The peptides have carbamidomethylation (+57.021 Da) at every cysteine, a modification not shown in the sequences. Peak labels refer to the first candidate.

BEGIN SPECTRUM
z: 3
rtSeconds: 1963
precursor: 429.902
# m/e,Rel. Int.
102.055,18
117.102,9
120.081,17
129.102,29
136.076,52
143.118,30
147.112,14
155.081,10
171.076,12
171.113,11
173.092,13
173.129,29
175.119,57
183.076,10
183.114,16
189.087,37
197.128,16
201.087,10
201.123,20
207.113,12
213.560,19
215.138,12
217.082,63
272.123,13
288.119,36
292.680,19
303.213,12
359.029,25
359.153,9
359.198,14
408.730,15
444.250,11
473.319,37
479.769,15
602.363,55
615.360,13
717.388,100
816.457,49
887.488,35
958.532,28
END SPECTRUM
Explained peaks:
mz,ion
102.055,Imm-E
143.118,internal-AV-CO
171.113,internal-AV
173.092,internal-EA-CO
173.129,a2
175.119,y1
183.076,internal-EA-H2O
183.114,b2-H2O
189.087,internal-SE-CO
201.087,internal-EA
201.123,b2
217.082,internal-SE
272.123,internal-EAA
288.119,internal-SEA
292.680,y5-H2O^2
303.213,y2
359.153,internal-SEAA
359.198,y6^2
408.730,y7^2
444.250,y8^2
473.319,y4
479.769,y9^2
602.363,y5
717.388,y6
816.457,y7
887.488,y8
958.532,y9
Proposed peptide: LSEAAVDEGLKR [0.99]
Modifications: none
Cleavages seen: 9 of 11
Neutral mass: 1286.684 Da
Order not fixed by the main ion series: L1-S2, G9-L10

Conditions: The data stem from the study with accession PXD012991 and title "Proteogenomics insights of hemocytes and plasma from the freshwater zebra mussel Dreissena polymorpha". Organism: Dreissena polymorpha. The peptides come from proteins digested with trypsin. MS instrument: Q Exactive.